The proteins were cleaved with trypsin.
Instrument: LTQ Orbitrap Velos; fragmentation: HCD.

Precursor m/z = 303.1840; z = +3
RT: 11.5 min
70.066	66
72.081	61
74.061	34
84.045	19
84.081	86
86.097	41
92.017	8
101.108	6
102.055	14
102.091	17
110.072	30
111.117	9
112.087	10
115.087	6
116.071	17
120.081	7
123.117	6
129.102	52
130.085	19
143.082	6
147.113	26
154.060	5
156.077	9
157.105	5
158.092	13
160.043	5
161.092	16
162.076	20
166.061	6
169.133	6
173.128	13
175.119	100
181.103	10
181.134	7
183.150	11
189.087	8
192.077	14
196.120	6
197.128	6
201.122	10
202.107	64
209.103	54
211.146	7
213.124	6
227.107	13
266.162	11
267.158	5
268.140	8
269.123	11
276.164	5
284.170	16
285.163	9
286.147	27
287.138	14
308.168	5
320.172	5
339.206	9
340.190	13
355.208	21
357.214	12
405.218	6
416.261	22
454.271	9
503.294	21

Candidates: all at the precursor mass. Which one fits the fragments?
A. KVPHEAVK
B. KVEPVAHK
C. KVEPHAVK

KVEPVAHK, choice B. Matched b and y ions per candidate: 2 for A, 7 for B and 5 for C.

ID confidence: 99%
Interpreted peaks:
immonium P	70.066
immonium V	72.081
y1++	74.061
immonium E-H2O	84.045
immonium K-NH3	84.081
a1	101.108
immonium E	102.055
immonium H	110.072
y1-H2O	129.102
y1-NH3	130.085
y1	147.113
b2-NH3	211.146
y2-H2O	266.162
y5++	276.164
y2	284.170
b3-H2O	339.206
b3-NH3	340.190
y3	355.208
b3	357.214
b4	454.271